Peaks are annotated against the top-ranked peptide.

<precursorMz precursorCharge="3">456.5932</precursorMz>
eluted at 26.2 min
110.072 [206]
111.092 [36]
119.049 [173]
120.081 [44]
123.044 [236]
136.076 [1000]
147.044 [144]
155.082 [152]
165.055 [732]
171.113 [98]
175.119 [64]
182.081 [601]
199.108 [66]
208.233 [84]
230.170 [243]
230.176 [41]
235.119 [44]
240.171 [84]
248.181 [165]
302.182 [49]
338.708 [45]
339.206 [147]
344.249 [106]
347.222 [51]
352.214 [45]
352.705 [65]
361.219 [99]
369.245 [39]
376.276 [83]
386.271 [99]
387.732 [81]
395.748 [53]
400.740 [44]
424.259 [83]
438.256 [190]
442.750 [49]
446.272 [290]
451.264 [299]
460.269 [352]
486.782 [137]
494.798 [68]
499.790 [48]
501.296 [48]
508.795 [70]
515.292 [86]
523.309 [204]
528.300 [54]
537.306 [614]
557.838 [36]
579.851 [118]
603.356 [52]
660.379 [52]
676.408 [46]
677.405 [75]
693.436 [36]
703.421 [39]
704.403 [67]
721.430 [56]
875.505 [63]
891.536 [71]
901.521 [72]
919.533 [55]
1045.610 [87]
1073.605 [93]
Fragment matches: y1 +Y (182.081), b1 +[TMT6plex]-R (386.271), b4 +PHT (721.430), b4(2+) (361.219), b6 +PT (919.533), b6(2+) (460.269), b7(2+) +P (508.795), b8 +G (1073.605), b8(2+) (537.306), b3-NH3 (603.356), b3-NH3(2+) (302.182), b4-H2O (703.421), b4-NH3 (704.403), b4-H2O(2+) (352.214), b4-NH3(2+) (352.705), b5-H2O(2+) (400.740), b6-H2O (901.521), b6-H2O(2+) (451.264), b7-H2O(2+) (499.790), b8-H2O(2+) (528.300), a4 (693.436), a6 (891.536), a8 (1045.610), internal PG (155.082), internal GI (171.113), internal TP (199.108), internal PH (235.119), imm H (110.072), imm Y (136.076), cleaved tag (230.170)
Assignment: [TMT6plex]-RPHTPTPGIY, secure
Chemical formula: C60[13C]4H99N16[15N]O16
Monoisotopic mass: 1366.7560 Da
Precursor mass error: +1.3 ppm
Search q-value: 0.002
Specificity: one end was not made by the enzyme
Order not shown by the fragments: P2-T4, P5-T6

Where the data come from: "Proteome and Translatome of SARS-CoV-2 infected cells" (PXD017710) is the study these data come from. Derived from Homo sapiens. Experimental condition: run type: fraction series; material: cells; fraction: 4. The protease used was trypsin. MS/MS on Q Exactive HF, fragmentation by HCD.